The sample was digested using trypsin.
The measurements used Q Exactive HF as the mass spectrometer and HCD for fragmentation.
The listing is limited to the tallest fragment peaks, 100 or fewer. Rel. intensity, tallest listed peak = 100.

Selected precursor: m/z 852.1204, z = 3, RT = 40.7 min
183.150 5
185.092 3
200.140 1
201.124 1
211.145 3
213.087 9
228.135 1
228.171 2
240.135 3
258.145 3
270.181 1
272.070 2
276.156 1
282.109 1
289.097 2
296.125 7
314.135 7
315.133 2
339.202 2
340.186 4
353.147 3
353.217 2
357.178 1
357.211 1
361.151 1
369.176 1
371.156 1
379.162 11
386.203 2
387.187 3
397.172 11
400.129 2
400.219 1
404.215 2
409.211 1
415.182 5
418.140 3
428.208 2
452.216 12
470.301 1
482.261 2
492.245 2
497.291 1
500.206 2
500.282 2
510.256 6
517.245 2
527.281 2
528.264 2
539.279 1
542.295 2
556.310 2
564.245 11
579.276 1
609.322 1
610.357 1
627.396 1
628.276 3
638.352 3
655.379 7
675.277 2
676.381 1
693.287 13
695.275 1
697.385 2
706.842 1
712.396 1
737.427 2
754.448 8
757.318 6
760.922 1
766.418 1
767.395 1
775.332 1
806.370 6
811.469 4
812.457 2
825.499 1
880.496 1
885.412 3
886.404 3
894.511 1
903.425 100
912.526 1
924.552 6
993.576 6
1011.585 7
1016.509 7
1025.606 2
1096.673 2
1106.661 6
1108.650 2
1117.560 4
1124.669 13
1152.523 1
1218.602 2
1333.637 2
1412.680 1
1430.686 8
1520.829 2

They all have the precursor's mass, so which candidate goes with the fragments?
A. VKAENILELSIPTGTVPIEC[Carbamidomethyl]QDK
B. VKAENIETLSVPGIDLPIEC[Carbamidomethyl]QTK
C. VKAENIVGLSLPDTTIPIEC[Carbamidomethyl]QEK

Answer: C (VKAENIVGLSLPDTTIPIEC[Carbamidomethyl]QEK). Totals of matched b and y ions: 3 for A, 3 for B and 20 for C.

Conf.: 0.98
Assigned peaks:
185.092	int PD-CO
200.140	int KA
201.124	int LS
211.145	b2-NH3
213.087	int PD
228.135	int NI
228.171	b2
258.145	y2-H2O
270.181	int IVG
276.156	y2
289.097	int C[Carbamidomethyl]Q
296.125	int PDT-H2O
314.135	int PDT
315.133	int AEN
340.186	int PIE
357.178	int ENI
357.211	int VGLS
386.203	y3-H2O
387.187	y3-NH3
400.129	int EC[Carbamidomethyl]Q-H2O
404.215	y3
415.182	int PDTT
418.140	int EC[Carbamidomethyl]Q
452.216	y7^2
497.291	b10-H2O^2
528.264	int PDTTI
542.295	b5
564.245	y4
628.276	int PIEC[Carbamidomethyl]Q
638.352	b6-NH3
655.379	b6
675.277	y5-H2O
693.287	y5
706.842	y12-H2O^2
737.427	b7-NH3
754.448	b7
757.318	int PIEC[Carbamidomethyl]QE
760.922	b15-H2O^2
806.370	y6
811.469	b8
885.412	y7-H2O
886.404	y7-NH3
903.425	y7
924.552	b9
993.576	b10-H2O
1011.585	b10
1016.509	y8
1096.673	a11
1106.661	b11-H2O
1117.560	y9
1124.669	b11
1218.602	y10
1333.637	y11
1412.680	y12-H2O
1430.686	y12
1520.829	b15-H2O